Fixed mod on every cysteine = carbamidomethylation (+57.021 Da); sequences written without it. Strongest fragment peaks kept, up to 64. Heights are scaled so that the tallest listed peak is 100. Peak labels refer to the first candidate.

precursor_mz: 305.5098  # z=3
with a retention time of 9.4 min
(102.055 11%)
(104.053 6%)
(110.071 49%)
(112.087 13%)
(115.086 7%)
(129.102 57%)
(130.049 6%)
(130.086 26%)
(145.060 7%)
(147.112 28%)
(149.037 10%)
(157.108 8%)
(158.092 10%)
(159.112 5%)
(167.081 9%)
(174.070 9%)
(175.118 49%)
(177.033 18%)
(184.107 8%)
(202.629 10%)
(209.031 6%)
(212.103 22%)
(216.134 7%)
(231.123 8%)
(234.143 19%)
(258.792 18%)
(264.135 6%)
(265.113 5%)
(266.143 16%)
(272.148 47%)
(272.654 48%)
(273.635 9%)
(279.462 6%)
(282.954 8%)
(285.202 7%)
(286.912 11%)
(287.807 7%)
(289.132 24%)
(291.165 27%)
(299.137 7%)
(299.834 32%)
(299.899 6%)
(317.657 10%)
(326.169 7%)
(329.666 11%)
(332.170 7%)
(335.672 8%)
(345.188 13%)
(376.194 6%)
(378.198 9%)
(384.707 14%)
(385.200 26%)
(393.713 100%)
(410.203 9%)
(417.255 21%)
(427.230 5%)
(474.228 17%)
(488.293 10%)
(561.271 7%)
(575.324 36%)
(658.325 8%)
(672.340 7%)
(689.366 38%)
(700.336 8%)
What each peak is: 112.087: imm R-NH3 | 129.102: y1-H2O | 130.086: y1-NH3 | 147.112: y1 | 285.202: y2-H2O | 299.834: prec-NH3+++ | 345.188: y6++ | 376.194: b7-NH3++ | 384.707: b7++ | 385.200: y7-NH3++ | 393.713: y7++ | 410.203: b4-NH3 | 417.255: y3 | 427.230: b4 | 488.293: y4 | 575.324: y5 | 672.340: y6-NH3 | 689.366: y6
Ranking:
1. KPNSANRK, 99%
Molecular formula: C37H67N15O12; Source protein: Small ribosomal subunit protein uS12m (MRPS12, O15235); Order not fixed by the main ion series: N6-R7

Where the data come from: organism=Homo sapiens. Recorded for this sample: material: primary fallopian tube epithelial cells. Digest: trypsin. Fragmentation was carried out by HCD.